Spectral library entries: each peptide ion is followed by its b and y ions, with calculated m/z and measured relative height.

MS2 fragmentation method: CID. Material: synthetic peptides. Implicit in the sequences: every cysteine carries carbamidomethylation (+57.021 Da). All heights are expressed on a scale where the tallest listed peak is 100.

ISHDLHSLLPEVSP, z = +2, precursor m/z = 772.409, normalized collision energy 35
-----
productMz = 508.780 y = 2.0 label = b9²⁺
productMz = 528.266 y = 34.0 label = y5
productMz = 621.828 y = 11.0 label = b11²⁺
productMz = 641.350 y = 7.0 label = y6
productMz = 671.362 y = 58.0 label = b12²⁺
productMz = 672.351 y = 4.0 label = y12²⁺
productMz = 703.352 y = 2.0 label = b6
productMz = 714.878 y = 100.0 label = b13²⁺
productMz = 715.867 y = 6.0 label = y13²⁺
productMz = 754.435 y = 10.0 label = y7
productMz = 903.468 y = 8.0 label = b8
productMz = 1016.552 y = 65.0 label = b9
productMz = 1113.605 y = 2.0 label = b10
productMz = 1242.648 y = 2.0 label = b11
productMz = 1341.716 y = 10.0 label = b12
productMz = 1428.748 y = 1.0 label = b13
-----

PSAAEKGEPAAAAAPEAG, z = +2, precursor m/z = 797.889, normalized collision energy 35
-----
productMz = 373.172 y = 47.0 label = y4
productMz = 444.209 y = 14.0 label = y5
productMz = 456.209 y = 1.0 label = b5
productMz = 515.246 y = 4.0 label = y6
productMz = 540.770 y = 2.0 label = b12²⁺
productMz = 576.288 y = 4.0 label = b13²⁺
productMz = 584.304 y = 3.0 label = b6
productMz = 586.283 y = 5.0 label = y7
productMz = 611.807 y = 8.0 label = b14²⁺
productMz = 641.325 y = 2.0 label = b7
productMz = 657.320 y = 2.0 label = y8
productMz = 660.333 y = 1.0 label = b15²⁺
productMz = 724.854 y = 18.0 label = b16²⁺
productMz = 760.373 y = 32.0 label = b17²⁺
productMz = 770.368 y = 28.0 label = b8
productMz = 825.410 y = 24.0 label = y10
productMz = 938.458 y = 8.0 label = b10
productMz = 954.453 y = 2.0 label = y11
productMz = 1009.495 y = 15.0 label = b11
productMz = 1011.474 y = 4.0 label = y12
productMz = 1080.532 y = 16.0 label = b12
productMz = 1139.569 y = 2.0 label = y13
productMz = 1151.569 y = 23.0 label = b13
productMz = 1222.606 y = 100.0 label = b14
-----

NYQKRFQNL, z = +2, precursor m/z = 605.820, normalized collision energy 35
-----
productMz = 246.145 y = 13.6 label = y2
productMz = 278.114 y = 25.0 label = b2
productMz = 339.190 y = 2.3 label = y5²⁺
productMz = 374.203 y = 8.0 label = y3
productMz = 403.238 y = 8.0 label = y6²⁺
productMz = 406.172 y = 39.8 label = b3
productMz = 419.222 y = 6.8 label = b6²⁺
productMz = 467.267 y = 50.0 label = y7²⁺
productMz = 483.251 y = 48.9 label = b7²⁺
productMz = 521.272 y = 12.5 label = y4
productMz = 534.267 y = 10.2 label = b4
productMz = 540.273 y = 89.8 label = b8²⁺
productMz = 548.799 y = 52.3 label = y8²⁺
productMz = 677.373 y = 97.7 label = y5
productMz = 690.368 y = 35.2 label = b5
productMz = 805.468 y = 100.0 label = y6
productMz = 837.437 y = 22.7 label = b6
productMz = 933.526 y = 76.1 label = y7
productMz = 965.495 y = 30.7 label = b7
productMz = 1079.538 y = 4.5 label = b8
-----

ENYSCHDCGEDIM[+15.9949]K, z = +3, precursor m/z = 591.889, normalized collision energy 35
-----
productMz = 244.093 y = 1.0 label = b2
productMz = 294.148 y = 1.0 label = y2
productMz = 407.156 y = 3.0 label = b3
productMz = 434.681 y = 3.0 label = y7²⁺
productMz = 453.656 y = 6.0 label = b7²⁺
productMz = 492.194 y = 2.0 label = y8²⁺
productMz = 522.259 y = 9.0 label = y4
productMz = 560.724 y = 15.0 label = y9²⁺
productMz = 562.182 y = 1.0 label = b9²⁺
productMz = 640.739 y = 31.0 label = y10²⁺
productMz = 651.302 y = 3.0 label = y5
productMz = 684.255 y = 100.0 label = y11²⁺
productMz = 708.323 y = 12.0 label = y6
productMz = 765.786 y = 33.0 label = y12²⁺
productMz = 822.808 y = 1.0 label = y13²⁺
productMz = 868.354 y = 2.0 label = y7
-----

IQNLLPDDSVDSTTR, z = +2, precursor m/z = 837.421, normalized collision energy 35
-----
productMz = 356.193 y = 5.0 label = b3
productMz = 464.246 y = 2.0 label = y4
productMz = 469.277 y = 9.0 label = b4
productMz = 579.273 y = 2.0 label = y5
productMz = 582.361 y = 23.0 label = b5
productMz = 765.374 y = 2.0 label = y7
productMz = 880.401 y = 2.0 label = y8
productMz = 1092.480 y = 100.0 label = y10
productMz = 1095.568 y = 1.0 label = b10
productMz = 1205.564 y = 15.0 label = y11
productMz = 1210.595 y = 1.0 label = b11
productMz = 1318.649 y = 2.0 label = y12
productMz = 1432.691 y = 5.0 label = y13
-----

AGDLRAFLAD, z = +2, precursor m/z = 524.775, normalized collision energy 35
-----
productMz = 205.082 y = 14.0 label = y2
productMz = 244.093 y = 2.0 label = b3
productMz = 318.166 y = 6.0 label = y3
productMz = 403.232 y = 12.0 label = y7²⁺
productMz = 422.737 y = 15.0 label = b8²⁺
productMz = 458.256 y = 100.0 label = b9²⁺
productMz = 460.745 y = 1.0 label = y8²⁺
productMz = 465.234 y = 3.0 label = y4
productMz = 513.278 y = 6.0 label = b5
productMz = 536.271 y = 2.0 label = y5
productMz = 584.315 y = 7.0 label = b6
productMz = 692.373 y = 4.0 label = y6
productMz = 731.383 y = 19.0 label = b7
productMz = 805.457 y = 9.0 label = y7
productMz = 844.468 y = 47.0 label = b8
productMz = 915.505 y = 10.0 label = b9
productMz = 920.484 y = 1.0 label = y8
-----

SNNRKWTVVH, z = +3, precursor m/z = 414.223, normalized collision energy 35
-----
productMz = 128.076 y = 2.0 label = y2²⁺
productMz = 156.077 y = 81.0 label = y1
productMz = 202.082 y = 16.0 label = b2
productMz = 228.134 y = 3.0 label = y4²⁺
productMz = 255.145 y = 29.0 label = y2
productMz = 300.664 y = 19.0 label = b5²⁺
productMz = 316.125 y = 2.0 label = b3
productMz = 321.174 y = 28.0 label = y5²⁺
productMz = 354.214 y = 20.0 label = y3
productMz = 385.221 y = 59.0 label = y6²⁺
productMz = 393.704 y = 73.0 label = b6²⁺
productMz = 444.228 y = 16.0 label = b7²⁺
productMz = 455.261 y = 72.0 label = y4
productMz = 463.272 y = 17.0 label = y7²⁺
productMz = 472.226 y = 22.0 label = b4
productMz = 493.762 y = 43.0 label = b8²⁺
productMz = 520.293 y = 98.0 label = y8²⁺
productMz = 543.296 y = 100.0 label = b9²⁺
productMz = 577.315 y = 15.0 label = y9²⁺
productMz = 600.321 y = 53.0 label = b5
productMz = 641.341 y = 32.0 label = y5
productMz = 769.436 y = 3.0 label = y6
productMz = 786.401 y = 4.0 label = b6
productMz = 887.448 y = 1.0 label = b7
-----

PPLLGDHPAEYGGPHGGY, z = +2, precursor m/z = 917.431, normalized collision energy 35
-----
productMz = 308.197 y = 3.0 label = b3
productMz = 421.281 y = 8.0 label = b4
productMz = 433.183 y = 7.0 label = y4
productMz = 478.302 y = 3.0 label = b5
productMz = 593.329 y = 96.0 label = b6
productMz = 595.796 y = 6.0 label = b11²⁺
productMz = 621.270 y = 4.0 label = y12²⁺
productMz = 678.784 y = 2.0 label = y13²⁺
productMz = 701.344 y = 6.0 label = b14²⁺
productMz = 707.295 y = 2.0 label = y14²⁺
productMz = 730.388 y = 5.0 label = b7
productMz = 763.837 y = 2.0 label = y15²⁺
productMz = 769.873 y = 3.0 label = b15²⁺
productMz = 798.384 y = 2.0 label = b16²⁺
productMz = 807.342 y = 2.0 label = y8
productMz = 820.379 y = 3.0 label = y16²⁺
productMz = 827.441 y = 7.0 label = b8
productMz = 868.905 y = 12.0 label = y17²⁺
productMz = 1104.474 y = 5.0 label = y11
productMz = 1241.533 y = 100.0 label = y12
productMz = 1356.560 y = 3.0 label = y13
productMz = 1401.680 y = 8.0 label = b14
productMz = 1413.582 y = 9.0 label = y14
productMz = 1526.666 y = 3.0 label = y15
productMz = 1639.750 y = 2.0 label = y16
-----

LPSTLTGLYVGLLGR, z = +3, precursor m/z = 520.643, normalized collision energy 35
-----
productMz = 175.119 y = 3.0 label = y1
productMz = 229.658 y = 2.0 label = y4²⁺
productMz = 232.140 y = 33.0 label = y2
productMz = 258.169 y = 5.0 label = y5²⁺
productMz = 298.176 y = 8.0 label = b3
productMz = 307.703 y = 26.0 label = y6²⁺
productMz = 345.224 y = 30.0 label = y3
productMz = 389.235 y = 12.0 label = y7²⁺
productMz = 399.224 y = 2.0 label = b4
productMz = 445.777 y = 2.0 label = y8²⁺
productMz = 458.309 y = 35.0 label = y4
productMz = 474.287 y = 1.0 label = y9²⁺
productMz = 512.308 y = 21.0 label = b5
productMz = 515.330 y = 100.0 label = y5
productMz = 613.356 y = 1.0 label = b6
productMz = 614.398 y = 20.0 label = y6
productMz = 631.877 y = 2.0 label = y12²⁺
productMz = 670.377 y = 4.0 label = b7
productMz = 675.393 y = 3.0 label = y13²⁺
productMz = 777.462 y = 2.0 label = y7
productMz = 783.461 y = 5.0 label = b8
productMz = 946.524 y = 9.0 label = b9
productMz = 947.567 y = 5.0 label = y9
productMz = 1045.593 y = 2.0 label = b10
-----

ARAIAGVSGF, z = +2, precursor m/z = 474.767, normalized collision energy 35
-----
productMz = 166.086 y = 27.0 label = y1
productMz = 223.108 y = 18.0 label = y2
productMz = 228.146 y = 1.0 label = b2
productMz = 310.140 y = 62.0 label = y3
productMz = 320.200 y = 2.0 label = b7²⁺
productMz = 363.716 y = 2.0 label = b8²⁺
productMz = 392.227 y = 7.0 label = b9²⁺
productMz = 409.208 y = 4.0 label = y4
productMz = 412.267 y = 13.0 label = b4
productMz = 466.230 y = 26.0 label = y5
productMz = 483.304 y = 11.0 label = b5
productMz = 537.267 y = 10.0 label = y6
productMz = 540.325 y = 4.0 label = b6
productMz = 639.394 y = 100.0 label = b7
productMz = 721.388 y = 3.0 label = y8
productMz = 726.426 y = 30.0 label = b8
productMz = 783.447 y = 30.0 label = b9
-----

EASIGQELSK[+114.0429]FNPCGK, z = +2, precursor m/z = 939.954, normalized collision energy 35
-----
productMz = 288.119 y = 2.0 label = b3
productMz = 364.165 y = 9.0 label = y3
productMz = 401.203 y = 2.0 label = b4
productMz = 458.225 y = 2.0 label = b5
productMz = 461.218 y = 100.0 label = y4
productMz = 526.253 y = 2.0 label = y8²⁺
productMz = 575.261 y = 57.0 label = y5
productMz = 582.795 y = 2.0 label = y9²⁺
productMz = 586.283 y = 3.0 label = b6
productMz = 647.316 y = 4.0 label = y10²⁺
productMz = 652.828 y = 2.0 label = b11²⁺
productMz = 709.849 y = 3.0 label = b12²⁺
productMz = 711.346 y = 36.0 label = y11²⁺
productMz = 715.326 y = 10.0 label = b7
productMz = 722.329 y = 71.0 label = y6
productMz = 739.856 y = 47.0 label = y12²⁺
productMz = 758.376 y = 3.0 label = b13²⁺
productMz = 796.398 y = 38.0 label = y13²⁺
productMz = 828.410 y = 10.0 label = b8
productMz = 838.391 y = 4.0 label = b14²⁺
productMz = 839.914 y = 52.0 label = y14²⁺
productMz = 866.902 y = 23.0 label = b15²⁺
productMz = 875.433 y = 18.0 label = y15²⁺
productMz = 915.442 y = 8.0 label = b9
productMz = 964.467 y = 38.0 label = y7
productMz = 1051.499 y = 83.0 label = y8
productMz = 1157.580 y = 15.0 label = b10
productMz = 1164.583 y = 46.0 label = y9
productMz = 1293.626 y = 35.0 label = y10
productMz = 1304.648 y = 18.0 label = b11
productMz = 1418.691 y = 36.0 label = b12
productMz = 1421.684 y = 9.0 label = y11
productMz = 1478.706 y = 38.0 label = y12
productMz = 1515.744 y = 2.0 label = b13
productMz = 1675.774 y = 6.0 label = b14
productMz = 1732.796 y = 3.0 label = b15
-----

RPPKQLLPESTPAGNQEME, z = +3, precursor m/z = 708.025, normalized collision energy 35
-----
productMz = 279.101 y = 6.0 label = y2
productMz = 408.144 y = 3.0 label = y3
productMz = 417.271 y = 9.0 label = b7²⁺
productMz = 530.319 y = 3.0 label = b9²⁺
productMz = 536.202 y = 2.0 label = y4
productMz = 573.835 y = 4.0 label = b10²⁺
productMz = 607.367 y = 2.0 label = b5
productMz = 624.359 y = 20.0 label = b11²⁺
productMz = 650.245 y = 6.0 label = y5
productMz = 672.885 y = 2.0 label = b12²⁺
productMz = 736.915 y = 4.0 label = b14²⁺
productMz = 793.936 y = 12.0 label = b15²⁺
productMz = 833.536 y = 3.0 label = b7
productMz = 857.965 y = 14.0 label = b16²⁺
productMz = 875.356 y = 14.0 label = y8
productMz = 922.487 y = 100.0 label = b17²⁺
productMz = 930.588 y = 3.0 label = b8
productMz = 934.957 y = 1.0 label = y17²⁺
productMz = 976.404 y = 2.0 label = y9
productMz = 988.007 y = 48.0 label = b18²⁺
productMz = 1063.436 y = 1.0 label = y10
productMz = 1289.531 y = 4.0 label = y12
-----

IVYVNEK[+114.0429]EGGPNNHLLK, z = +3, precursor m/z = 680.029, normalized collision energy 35
-----
productMz = 213.160 y = 12.0 label = b2
productMz = 260.197 y = 2.0 label = y2
productMz = 312.695 y = 1.0 label = y5²⁺
productMz = 369.716 y = 1.0 label = y6²⁺
productMz = 373.281 y = 2.0 label = y3
productMz = 376.223 y = 10.0 label = b3
productMz = 418.243 y = 3.0 label = y7²⁺
productMz = 446.754 y = 6.0 label = y8²⁺
productMz = 475.292 y = 12.0 label = b4
productMz = 480.761 y = 2.0 label = b7²⁺
productMz = 510.340 y = 3.0 label = y4
productMz = 539.786 y = 6.0 label = y10²⁺
productMz = 545.282 y = 2.0 label = b8²⁺
productMz = 573.793 y = 4.0 label = b9²⁺
productMz = 589.334 y = 5.0 label = b5
productMz = 602.304 y = 6.0 label = b10²⁺
productMz = 624.383 y = 8.0 label = y5
productMz = 660.855 y = 19.0 label = y11²⁺
productMz = 718.377 y = 2.0 label = b6
productMz = 725.376 y = 9.0 label = y12²⁺
productMz = 738.426 y = 3.0 label = y6
productMz = 764.873 y = 3.0 label = b13²⁺
productMz = 782.397 y = 19.0 label = y13²⁺
productMz = 831.932 y = 56.0 label = y14²⁺
productMz = 833.403 y = 20.0 label = b14²⁺
productMz = 835.478 y = 4.0 label = y7
productMz = 889.945 y = 5.0 label = b15²⁺
productMz = 892.500 y = 3.0 label = y8
productMz = 913.463 y = 100.0 label = y15²⁺
productMz = 946.487 y = 7.0 label = b16²⁺
productMz = 949.521 y = 3.0 label = y9
productMz = 960.515 y = 2.0 label = b7
productMz = 962.997 y = 25.0 label = y16²⁺
productMz = 1078.564 y = 2.0 label = y10
productMz = 1089.557 y = 2.0 label = b8
-----